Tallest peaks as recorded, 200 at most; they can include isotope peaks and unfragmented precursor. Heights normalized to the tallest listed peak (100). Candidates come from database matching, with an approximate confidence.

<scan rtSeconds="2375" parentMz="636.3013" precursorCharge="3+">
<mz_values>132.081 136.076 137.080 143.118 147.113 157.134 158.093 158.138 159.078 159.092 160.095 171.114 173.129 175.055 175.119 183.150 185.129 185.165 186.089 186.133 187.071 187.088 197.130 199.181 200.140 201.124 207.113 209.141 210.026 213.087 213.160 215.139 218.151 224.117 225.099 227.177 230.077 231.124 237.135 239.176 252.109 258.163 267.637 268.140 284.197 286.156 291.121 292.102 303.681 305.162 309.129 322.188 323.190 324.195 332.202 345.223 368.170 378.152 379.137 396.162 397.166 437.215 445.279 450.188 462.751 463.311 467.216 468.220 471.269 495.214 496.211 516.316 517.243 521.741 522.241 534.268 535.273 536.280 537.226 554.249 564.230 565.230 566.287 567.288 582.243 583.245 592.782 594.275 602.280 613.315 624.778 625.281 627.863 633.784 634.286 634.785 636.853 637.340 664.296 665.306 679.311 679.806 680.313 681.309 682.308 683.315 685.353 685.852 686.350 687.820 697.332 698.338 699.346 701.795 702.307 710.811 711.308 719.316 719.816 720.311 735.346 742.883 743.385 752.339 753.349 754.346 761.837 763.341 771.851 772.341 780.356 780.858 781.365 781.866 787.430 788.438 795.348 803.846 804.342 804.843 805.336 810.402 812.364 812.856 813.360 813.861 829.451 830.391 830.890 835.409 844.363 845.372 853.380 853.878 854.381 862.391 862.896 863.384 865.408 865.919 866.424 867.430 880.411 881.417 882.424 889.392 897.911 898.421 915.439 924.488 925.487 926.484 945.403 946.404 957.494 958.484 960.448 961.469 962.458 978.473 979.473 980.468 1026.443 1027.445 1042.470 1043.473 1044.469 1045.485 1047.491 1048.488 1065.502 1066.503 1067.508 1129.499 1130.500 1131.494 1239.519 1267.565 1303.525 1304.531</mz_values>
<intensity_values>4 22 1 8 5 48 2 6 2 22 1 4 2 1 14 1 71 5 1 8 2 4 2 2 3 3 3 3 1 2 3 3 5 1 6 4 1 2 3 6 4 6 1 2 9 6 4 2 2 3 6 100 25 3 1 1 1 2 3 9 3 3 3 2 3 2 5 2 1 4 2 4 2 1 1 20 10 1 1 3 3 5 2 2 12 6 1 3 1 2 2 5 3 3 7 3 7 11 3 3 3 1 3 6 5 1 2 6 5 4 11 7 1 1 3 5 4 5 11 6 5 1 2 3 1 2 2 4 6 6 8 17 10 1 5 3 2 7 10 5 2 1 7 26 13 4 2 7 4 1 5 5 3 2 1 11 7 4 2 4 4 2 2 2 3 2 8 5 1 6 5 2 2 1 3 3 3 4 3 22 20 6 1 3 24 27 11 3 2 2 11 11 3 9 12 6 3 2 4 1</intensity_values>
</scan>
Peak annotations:
| m/z | ion |
|---|---|
| 322.19 | y2 |
| 185.13 | b2 |
| 157.13 | a2 |
| 1043.47 | y8 iso1 |
| 323.19 | y2 iso1 |
| 1042.47 | y8 |
| 136.08 | immonium Y |
| 978.47 | y8-CH4SO |
| 159.09 | immonium W |
| 979.47 | y8-CH4SO iso1 |
| 534.27 | y4 |
| 175.12 | y1 |
| 1130.50 | y9 iso1 |
| 1066.50 | y9-CH4SO iso1 |
| 697.33 | y5 |
| 1065.50 | y9-CH4SO |
| 1044.47 | y8 iso2 |
| 804.34 | y13-NH3++ iso1 |
| 535.27 | y4 iso1 |
| 396.16 | GNHS internal |
| 1129.50 | y9 |
| 284.20 | b3 |
| 186.13 | b2 iso1 |
| 143.12 | AV-CO internal |
| 698.34 | y5 iso1 |
| 803.85 | y13-NH3++ |
| 158.14 | a2 iso1 |
| 980.47 | y8-CH4SO iso2 |
| 309.13 | GNH internal |
| 258.16 | VW-CO internal |
| 286.16 | VW internal |
| 1131.49 | y9 iso2 |
| 225.10 | HS internal |
| 804.84 | y13-NH3++ iso2 |
| 719.32 | y12++ |
| 844.36 | y6 |
| 845.37 | y6 iso1 |
| 252.11 | NH internal |
| 495.21 | WGNH internal |
| 171.11 | AV internal |
| 324.20 | y2 iso2 |
| 1067.51 | y9-CH4SO iso2 |
| 305.16 | y2-NH3 |
| 853.38 | y14-NH3++ |
| 633.78 | y10++ |
| 437.22 | y3 |
| 397.17 | GNHS internal iso1 |
| 213.09 | PD internal |
| 158.09 | y1-NH3 |
| 624.78 | y10-H2O++ |
| 517.24 | y4-NH3 |
| 881.42 | y7-CH4SO |
| 853.88 | y14-NH3++ iso1 |
| 267.64 | y4++ |
| 160.10 | immonium W iso1 |
| 699.35 | y5 iso2 |
| 536.28 | y4 iso2 |
| 521.74 | y8++ |
| 137.08 | immonium Y iso1 |
| 854.38 | y14-NH3++ iso2 |
| 522.24 | y8++ iso1 |
Sequences that fit:
* LAVWGNHSPTM[Oxidation]YPDFR	firm, 99%
Chemical formula: C87H123N23O24S; Precursor error: -0.6 ppm; Explained intensity: 56%; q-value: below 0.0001; Measured neutral mass: 1905.882 Da; Order not shown by the fragments: L1-A2, G5-N6, P9-T10

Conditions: Species of origin: Burkholderia sp. H5.7(2011). The sample: strain: SRS-46; genome: SAMN08567954; material: cells; treatment: uranyl nitrate; dose: 1000 µM uranium; time: 1 day; medium: 4 M medium with 0.04% yeast extract. Proteins were subjected to digestion with trypsin. The mass spectrometer used for acquisition was Q Exactive.